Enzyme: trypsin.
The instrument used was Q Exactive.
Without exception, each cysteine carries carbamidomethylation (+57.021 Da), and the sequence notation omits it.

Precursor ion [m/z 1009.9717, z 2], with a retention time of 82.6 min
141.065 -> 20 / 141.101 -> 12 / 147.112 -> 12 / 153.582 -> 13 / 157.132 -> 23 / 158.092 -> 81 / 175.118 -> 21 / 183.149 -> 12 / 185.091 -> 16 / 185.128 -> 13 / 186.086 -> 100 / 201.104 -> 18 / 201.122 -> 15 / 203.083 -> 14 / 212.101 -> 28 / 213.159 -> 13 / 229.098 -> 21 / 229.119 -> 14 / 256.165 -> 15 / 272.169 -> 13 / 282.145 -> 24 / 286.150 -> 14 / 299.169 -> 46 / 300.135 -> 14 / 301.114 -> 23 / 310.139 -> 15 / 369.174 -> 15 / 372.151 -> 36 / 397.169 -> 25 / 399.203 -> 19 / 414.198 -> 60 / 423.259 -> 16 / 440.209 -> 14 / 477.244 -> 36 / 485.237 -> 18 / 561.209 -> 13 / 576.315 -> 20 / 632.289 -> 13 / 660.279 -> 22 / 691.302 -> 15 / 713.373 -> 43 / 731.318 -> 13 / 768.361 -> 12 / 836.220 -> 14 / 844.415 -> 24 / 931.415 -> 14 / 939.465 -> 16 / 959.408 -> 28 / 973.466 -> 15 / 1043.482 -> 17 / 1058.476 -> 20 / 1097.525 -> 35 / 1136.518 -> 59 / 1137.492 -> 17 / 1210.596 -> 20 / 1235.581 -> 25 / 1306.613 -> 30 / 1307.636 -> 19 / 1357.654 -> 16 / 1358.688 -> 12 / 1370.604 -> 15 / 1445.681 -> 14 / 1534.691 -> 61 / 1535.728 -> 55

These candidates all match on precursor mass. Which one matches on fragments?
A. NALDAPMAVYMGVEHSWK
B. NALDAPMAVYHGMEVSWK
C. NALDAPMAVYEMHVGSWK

C; NALDAPMAVYEMHVGSWK.

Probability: 99%
Ions assigned:
y1: 147.112
internal AL-CO: 157.132
a2: 158.092
internal AL: 185.128
b2: 186.086
internal PM-CO: 201.104
internal LD-CO: 201.122
internal MA: 203.083
internal PM: 229.098
internal LD: 229.119
b3-NH3: 282.145
b3: 299.169
internal APM: 300.135
b4-NH3: 397.169
internal PMAV: 399.203
b4: 414.198
y4: 477.244
b5: 485.237
internal YEMH: 561.209
y5: 576.315
y6: 713.373
y7: 844.415
y8: 973.466
y9: 1136.518
y10: 1235.581
y11: 1306.613
y13: 1534.691